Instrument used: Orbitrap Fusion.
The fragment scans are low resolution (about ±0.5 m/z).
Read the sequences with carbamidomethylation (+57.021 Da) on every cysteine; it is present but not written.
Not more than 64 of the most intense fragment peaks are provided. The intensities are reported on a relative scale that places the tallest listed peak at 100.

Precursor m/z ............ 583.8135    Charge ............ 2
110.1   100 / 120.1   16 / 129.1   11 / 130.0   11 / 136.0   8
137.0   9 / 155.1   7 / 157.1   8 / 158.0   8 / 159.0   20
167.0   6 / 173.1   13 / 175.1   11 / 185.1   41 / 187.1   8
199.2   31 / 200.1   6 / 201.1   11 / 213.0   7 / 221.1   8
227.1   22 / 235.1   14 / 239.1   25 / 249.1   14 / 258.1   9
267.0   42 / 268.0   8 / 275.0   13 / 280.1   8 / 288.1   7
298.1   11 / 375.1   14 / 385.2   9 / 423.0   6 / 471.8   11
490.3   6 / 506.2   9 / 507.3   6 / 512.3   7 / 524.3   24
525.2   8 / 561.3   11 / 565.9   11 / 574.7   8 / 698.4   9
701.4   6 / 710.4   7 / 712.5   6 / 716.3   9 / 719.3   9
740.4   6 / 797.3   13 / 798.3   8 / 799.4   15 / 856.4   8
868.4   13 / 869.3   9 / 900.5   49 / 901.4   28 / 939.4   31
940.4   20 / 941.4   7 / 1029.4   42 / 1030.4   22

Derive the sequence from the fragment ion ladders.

Precursor: m/z 583.8135; charge: 2+; neutral mass: 1165.612 Da.

y ladder, read from the C-terminal end, beginning with water plus a proton (19.018):
y? 185.1: +166.1 = an unassigned stretch
y? 298.1: +113.0 = L/I
y? 512.3: +214.2 = possibly D + V, or L/I + T
y? 698.4: +186.1 = W
y? 799.4: +101.0 = T
y? 900.5: +101.1 = T
y? 1029.4: +128.9 = E
From the final y ion to the whole peptide (MH+): 137.2 = H

Reading, N- to C-terminus: HETTW<gap 214.2>L<gap 166.1> (unresolved stretches are given as masses). Mass does not tell L from I, so L stands for either.

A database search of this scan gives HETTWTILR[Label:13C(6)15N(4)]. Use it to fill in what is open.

214.2: TI, 214.132 by calculation
166.1: R[Label:13C(6)15N(4)], 166.109 by calculation
The whole peptide comes to 1165.612 Da, against 1165.612 measured.

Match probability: 0.99
Interpreted peaks:
ion	m/z
immonium W	159.0
y1-H2O	167.0
y1	185.1
b4++	235.1
a2	239.1
b2-H2O	249.1
b2	267.0
y2-H2O	280.1
y2	298.1
y4	512.3
precursor-H2O++	574.7
y5	698.4
y6	799.4
y7	900.5
y7 13C	901.4
y8	1029.4
y8 13C	1030.4